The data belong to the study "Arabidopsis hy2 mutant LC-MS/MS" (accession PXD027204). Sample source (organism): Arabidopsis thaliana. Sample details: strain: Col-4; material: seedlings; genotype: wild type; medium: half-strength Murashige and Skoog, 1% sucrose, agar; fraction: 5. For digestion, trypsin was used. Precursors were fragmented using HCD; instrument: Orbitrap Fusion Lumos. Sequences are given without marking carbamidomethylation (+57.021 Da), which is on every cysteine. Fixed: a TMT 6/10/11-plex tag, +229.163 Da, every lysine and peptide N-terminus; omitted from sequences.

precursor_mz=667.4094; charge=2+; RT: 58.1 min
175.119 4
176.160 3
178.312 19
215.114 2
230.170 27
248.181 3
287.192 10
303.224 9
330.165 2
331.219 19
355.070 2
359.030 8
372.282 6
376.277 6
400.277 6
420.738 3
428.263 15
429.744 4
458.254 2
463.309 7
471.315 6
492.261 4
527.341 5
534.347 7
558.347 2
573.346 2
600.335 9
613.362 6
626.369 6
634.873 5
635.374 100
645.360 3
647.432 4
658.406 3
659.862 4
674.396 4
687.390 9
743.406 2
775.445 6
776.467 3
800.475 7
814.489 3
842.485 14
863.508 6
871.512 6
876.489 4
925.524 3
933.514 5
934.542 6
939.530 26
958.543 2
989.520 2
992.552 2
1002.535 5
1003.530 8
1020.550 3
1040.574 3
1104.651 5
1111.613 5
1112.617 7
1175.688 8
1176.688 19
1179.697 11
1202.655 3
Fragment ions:
376.28 y1
463.31 y2
534.35 y3
647.43 y4
776.47 y5
863.51 y6
934.54 y7
287.19 b1
400.28 b2
471.32 b3
558.35 b4
687.39 b5
800.48 b6
871.51 b7
958.54 b8
372.28 a2
658.41 parent-18^2
230.17 tag ion
Proposed peptide: GIASELASK (confidence 99%)
Precursor mass error: +1.8 ppm
Share of listed intensity explained: 25%
Precursor neutral mass: 1332.804 Da
Stretches of unproven order: none
Likely also present: TPVSLDM(ox)LGR/2 at m/z 667.37, with y1 175.12, y4 492.26, b3 527.34, b6 842.49, b7 989.52, y9 1003.53